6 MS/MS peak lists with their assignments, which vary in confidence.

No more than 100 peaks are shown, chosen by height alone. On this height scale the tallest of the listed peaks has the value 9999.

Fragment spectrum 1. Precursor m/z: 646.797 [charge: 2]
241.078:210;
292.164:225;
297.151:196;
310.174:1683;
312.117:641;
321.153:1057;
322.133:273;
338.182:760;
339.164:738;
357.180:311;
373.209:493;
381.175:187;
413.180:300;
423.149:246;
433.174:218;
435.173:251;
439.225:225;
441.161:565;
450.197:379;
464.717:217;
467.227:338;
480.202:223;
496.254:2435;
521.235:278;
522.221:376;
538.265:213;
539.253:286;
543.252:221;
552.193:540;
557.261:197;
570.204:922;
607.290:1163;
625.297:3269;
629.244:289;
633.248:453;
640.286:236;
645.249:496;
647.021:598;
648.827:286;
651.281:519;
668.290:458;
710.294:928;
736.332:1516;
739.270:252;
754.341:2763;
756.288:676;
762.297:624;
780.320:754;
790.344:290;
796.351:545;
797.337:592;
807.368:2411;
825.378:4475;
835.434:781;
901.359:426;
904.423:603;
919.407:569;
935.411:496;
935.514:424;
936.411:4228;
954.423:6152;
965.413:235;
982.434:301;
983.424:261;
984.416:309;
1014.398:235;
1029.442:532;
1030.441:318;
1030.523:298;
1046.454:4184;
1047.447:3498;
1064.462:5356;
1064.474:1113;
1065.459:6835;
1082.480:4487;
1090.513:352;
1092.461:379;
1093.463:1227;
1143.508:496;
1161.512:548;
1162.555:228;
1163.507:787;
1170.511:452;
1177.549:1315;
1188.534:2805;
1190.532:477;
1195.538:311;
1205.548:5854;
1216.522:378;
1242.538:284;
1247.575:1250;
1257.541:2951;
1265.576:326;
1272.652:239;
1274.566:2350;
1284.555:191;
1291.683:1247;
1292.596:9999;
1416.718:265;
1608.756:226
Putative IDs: {"N[Ammonia-loss]LQEAEEWYK": "40%", "other": "60%"}
What each peak is:
- 310.174: y2
- 496.254: y3
- 625.297: y4
- 754.341: y5
- 825.378: y6
- 954.423: y7
- 1082.480: y8
- 339.164: b3
- 539.253: b5
- 668.290: b6
- 797.337: b7
- 983.424: b8
- 292.164: y2-H2O
- 607.290: y4-H2O
- 736.332: y5-H2O
- 807.368: y6-H2O
- 936.411: y7-H2O
- 1064.474: y8-H2O
- 1065.459: y8-NH3
- 1177.549: y9-H2O
- 321.153: b3-H2O
- 450.197: b4-H2O
- 521.235: b5-H2O
- 522.221: b5-NH3
- 780.320: b7-NH3
- 965.413: b8-H2O

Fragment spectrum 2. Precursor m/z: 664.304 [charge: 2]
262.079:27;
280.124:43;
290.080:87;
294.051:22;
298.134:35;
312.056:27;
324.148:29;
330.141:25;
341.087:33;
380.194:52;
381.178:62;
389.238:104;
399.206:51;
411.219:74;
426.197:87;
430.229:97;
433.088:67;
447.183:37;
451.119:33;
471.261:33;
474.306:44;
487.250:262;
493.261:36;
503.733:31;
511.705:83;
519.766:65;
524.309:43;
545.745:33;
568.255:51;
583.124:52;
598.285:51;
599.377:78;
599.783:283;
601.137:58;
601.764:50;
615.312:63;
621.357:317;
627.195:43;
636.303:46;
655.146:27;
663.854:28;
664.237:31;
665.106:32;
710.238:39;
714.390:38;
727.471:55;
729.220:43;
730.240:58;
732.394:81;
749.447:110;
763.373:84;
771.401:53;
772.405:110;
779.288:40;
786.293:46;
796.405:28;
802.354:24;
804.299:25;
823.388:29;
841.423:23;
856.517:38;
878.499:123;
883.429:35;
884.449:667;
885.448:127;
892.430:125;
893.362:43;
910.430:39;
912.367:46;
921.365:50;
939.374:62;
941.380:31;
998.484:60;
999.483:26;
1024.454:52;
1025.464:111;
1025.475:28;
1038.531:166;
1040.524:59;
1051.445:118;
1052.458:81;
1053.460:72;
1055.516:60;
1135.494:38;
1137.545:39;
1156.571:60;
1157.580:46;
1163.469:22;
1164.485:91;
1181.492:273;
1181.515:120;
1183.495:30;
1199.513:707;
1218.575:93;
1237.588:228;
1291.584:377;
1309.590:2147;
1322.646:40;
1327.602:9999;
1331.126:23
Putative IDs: {"EC[Carbamidomethyl]C[Carbamidomethyl]EKPLLEK + a sodium ion in place of a proton (+21.982 Da) (site open)": "40%", "other": "60%"}
What each peak is:
- 298.134: y2
- 411.219: y3
- 524.309: y4
- 621.357: y5
- 749.447: y6
- 878.499: y7
- 1038.531: y8
- 519.766: y8^2
- 599.783: y9^2
- 290.080: b2
- 804.299: b6
- 1181.492: b9
- 280.124: y2-H2O
- 1181.515: y9-NH3
- 786.293: b6-H2O
- 1163.469: b9-H2O
- 1164.485: b9-NH3
- 1327.602: p

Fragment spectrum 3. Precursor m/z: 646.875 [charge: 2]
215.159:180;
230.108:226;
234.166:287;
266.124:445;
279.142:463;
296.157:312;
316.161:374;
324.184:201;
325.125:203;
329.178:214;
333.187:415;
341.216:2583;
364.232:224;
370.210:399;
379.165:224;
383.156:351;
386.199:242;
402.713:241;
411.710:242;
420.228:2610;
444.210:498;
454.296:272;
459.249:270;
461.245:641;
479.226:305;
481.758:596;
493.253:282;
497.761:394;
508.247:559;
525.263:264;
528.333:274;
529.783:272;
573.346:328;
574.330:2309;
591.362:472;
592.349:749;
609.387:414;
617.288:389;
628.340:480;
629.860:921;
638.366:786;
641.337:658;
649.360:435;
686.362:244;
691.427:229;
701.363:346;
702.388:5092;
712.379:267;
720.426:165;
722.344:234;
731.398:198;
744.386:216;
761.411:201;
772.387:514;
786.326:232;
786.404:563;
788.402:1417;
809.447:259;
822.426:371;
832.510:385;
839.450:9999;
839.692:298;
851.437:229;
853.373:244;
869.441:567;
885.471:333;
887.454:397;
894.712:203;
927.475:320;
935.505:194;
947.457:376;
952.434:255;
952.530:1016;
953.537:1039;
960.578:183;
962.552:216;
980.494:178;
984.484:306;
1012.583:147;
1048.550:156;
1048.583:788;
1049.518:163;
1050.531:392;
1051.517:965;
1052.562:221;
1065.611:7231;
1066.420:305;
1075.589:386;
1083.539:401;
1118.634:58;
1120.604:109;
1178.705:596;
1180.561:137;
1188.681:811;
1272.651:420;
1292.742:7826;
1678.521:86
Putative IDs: {"NILLHQLQSAR": "99%"}
Mods: none; Theoretical neutral mass: 1291.7361 Da; Backbone bonds with an ion: 9 of 10
What each peak is:
- 333.187: y3
- 461.245: y4
- 574.330: y5
- 702.388: y6
- 839.450: y7
- 420.228: y7^2
- 952.530: y8
- 1065.611: y9
- 1178.705: y10
- 341.216: b3
- 454.296: b4
- 591.362: b5
- 832.510: b7
- 960.578: b8
- 1118.634: b10
- 316.161: y3-NH3
- 822.426: y7-NH3
- 411.710: y7-NH3^2
- 935.505: y8-NH3
- 1048.583: y9-NH3
- 573.346: b5-H2O
- 638.366: p-NH3^2
- 1292.742: p
- 266.124: internal HQ
- 364.232: internal LLH
- 370.210: internal QLQ
- 953.537: y8+i

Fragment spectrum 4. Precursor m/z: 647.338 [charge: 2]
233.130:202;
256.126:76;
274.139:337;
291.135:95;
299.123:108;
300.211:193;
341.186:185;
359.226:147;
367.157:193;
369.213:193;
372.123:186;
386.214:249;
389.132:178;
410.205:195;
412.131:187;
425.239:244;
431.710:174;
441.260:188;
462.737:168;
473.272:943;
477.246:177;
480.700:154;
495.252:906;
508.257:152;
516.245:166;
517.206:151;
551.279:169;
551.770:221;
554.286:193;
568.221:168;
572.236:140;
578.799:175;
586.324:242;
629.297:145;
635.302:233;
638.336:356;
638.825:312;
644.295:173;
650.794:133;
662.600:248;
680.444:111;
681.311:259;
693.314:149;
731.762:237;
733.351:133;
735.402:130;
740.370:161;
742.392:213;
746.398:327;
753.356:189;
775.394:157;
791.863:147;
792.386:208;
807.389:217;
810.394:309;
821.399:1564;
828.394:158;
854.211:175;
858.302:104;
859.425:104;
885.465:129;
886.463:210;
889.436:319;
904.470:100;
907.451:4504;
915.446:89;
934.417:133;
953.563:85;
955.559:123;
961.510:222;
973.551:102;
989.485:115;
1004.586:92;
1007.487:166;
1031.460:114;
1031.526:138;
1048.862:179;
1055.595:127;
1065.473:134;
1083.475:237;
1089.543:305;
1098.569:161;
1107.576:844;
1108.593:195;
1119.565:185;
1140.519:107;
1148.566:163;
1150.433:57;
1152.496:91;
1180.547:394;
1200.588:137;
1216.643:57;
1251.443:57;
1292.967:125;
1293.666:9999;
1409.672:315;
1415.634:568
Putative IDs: {"SVSLPSLDPASAK with a sodium ion in place of a proton (+21.982 Da) (unlocalised)": "90%"}
What each peak is:
- 473.272: y5
- 810.394: y8
- 907.451: y9
- 1107.576: y11
- 554.286: y11^2
- 274.139: b3
- 821.399: b8
- 989.485: b10
- 792.386: y8-H2O
- 889.436: y9-H2O
- 1089.543: y11-H2O
- 256.126: b3-H2O
- 369.213: b4-H2O
- 638.336: p-H2O^2
- 638.825: p-NH3^2
- 1293.666: p

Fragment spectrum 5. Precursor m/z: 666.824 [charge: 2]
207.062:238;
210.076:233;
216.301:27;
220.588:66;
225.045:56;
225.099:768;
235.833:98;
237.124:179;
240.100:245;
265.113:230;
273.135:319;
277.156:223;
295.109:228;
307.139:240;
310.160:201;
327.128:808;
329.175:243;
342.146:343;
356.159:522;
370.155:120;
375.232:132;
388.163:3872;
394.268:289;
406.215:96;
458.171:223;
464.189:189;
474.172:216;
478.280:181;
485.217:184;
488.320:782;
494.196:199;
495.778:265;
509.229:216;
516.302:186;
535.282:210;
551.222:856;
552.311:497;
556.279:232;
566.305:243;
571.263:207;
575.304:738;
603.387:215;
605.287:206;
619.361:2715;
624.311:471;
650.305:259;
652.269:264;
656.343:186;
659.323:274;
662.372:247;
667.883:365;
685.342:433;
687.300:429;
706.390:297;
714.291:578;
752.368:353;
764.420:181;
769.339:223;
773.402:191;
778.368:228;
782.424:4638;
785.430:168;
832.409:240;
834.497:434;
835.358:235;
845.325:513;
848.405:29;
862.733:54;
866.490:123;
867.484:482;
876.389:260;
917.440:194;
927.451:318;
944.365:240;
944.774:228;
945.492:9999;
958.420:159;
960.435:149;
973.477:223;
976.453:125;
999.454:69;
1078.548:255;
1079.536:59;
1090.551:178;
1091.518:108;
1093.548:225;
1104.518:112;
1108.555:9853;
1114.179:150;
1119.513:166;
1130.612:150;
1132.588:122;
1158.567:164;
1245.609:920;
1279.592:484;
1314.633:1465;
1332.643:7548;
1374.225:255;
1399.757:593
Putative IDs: {"SHYYYMILSR": "99%"}
Mods: none; Theoretical neutral mass: 1331.6332 Da; Backbone bonds with an ion: 7 of 9; Termini: one end was not made by the enzyme
What each peak is:
- 375.232: y3
- 488.320: y4
- 619.361: y5
- 782.424: y6
- 945.492: y7
- 1108.555: y8
- 1245.609: y9
- 225.099: b2
- 388.163: b3
- 551.222: b4
- 714.291: b5
- 845.325: b6
- 958.420: b7
- 764.420: y6-H2O
- 1090.551: y8-H2O
- 1091.518: y8-NH3
- 370.155: b3-H2O
- 1332.643: p
- 571.263: internal YYMI

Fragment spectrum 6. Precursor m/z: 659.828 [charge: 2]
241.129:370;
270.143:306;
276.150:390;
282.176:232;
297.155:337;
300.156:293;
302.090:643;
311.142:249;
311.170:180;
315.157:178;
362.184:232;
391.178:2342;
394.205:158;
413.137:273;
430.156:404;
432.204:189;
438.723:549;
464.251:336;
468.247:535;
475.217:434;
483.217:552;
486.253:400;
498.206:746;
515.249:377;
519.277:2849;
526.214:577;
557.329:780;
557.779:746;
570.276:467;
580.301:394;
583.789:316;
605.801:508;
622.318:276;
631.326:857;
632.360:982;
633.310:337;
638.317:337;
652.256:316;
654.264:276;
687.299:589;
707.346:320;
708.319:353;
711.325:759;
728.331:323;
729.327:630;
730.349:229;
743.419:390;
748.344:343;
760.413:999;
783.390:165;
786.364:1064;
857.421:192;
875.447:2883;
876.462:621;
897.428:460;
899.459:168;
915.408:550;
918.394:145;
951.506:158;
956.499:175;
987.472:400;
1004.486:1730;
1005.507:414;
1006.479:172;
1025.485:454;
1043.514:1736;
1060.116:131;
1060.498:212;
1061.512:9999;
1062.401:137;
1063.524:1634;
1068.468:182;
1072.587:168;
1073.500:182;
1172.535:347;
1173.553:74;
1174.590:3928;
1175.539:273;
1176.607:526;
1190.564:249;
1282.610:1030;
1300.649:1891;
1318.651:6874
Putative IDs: {"GSIGEN[Deamidated]QIKDEK": "90%", "GSIGENQ[Deamidated]IKDEK": "5%"}
The doubt is over which residue is modified.
Mods: deamidation on N6; Theoretical neutral mass: 1317.6412 Da; Backbone bonds with an ion: 11 of 11
What each peak is (first sequence):
- 276.150: y2
- 391.178: y3
- 519.277: y4
- 632.360: y5
- 760.413: y6
- 875.447: y7
- 1004.486: y8
- 1061.512: y9
- 1174.590: y10
- 631.326: y11^2
- 687.299: b7
- 1043.514: b10
- 1172.535: b11
- 857.421: y7-H2O
- 987.472: y8-NH3
- 622.318: y11-H2O^2
- 297.155: b4-H2O
- 1025.485: b10-H2O
- 1318.651: p
- 300.156: internal IGE
- 430.156: internal GEN[Deamidated]Q
- 486.253: internal IKDE

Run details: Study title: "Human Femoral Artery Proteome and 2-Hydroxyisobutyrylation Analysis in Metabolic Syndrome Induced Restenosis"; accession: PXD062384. The origin of the sample is Homo sapiens. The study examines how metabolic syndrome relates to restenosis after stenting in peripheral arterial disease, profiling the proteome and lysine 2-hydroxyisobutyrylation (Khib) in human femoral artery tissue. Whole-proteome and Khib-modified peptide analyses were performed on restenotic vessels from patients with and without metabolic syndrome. The proteins had been digested by trypsin. Recorded on timsTOF Pro. Fragment peaks have been charge-reduced to 1+ wherever their charge could be determined.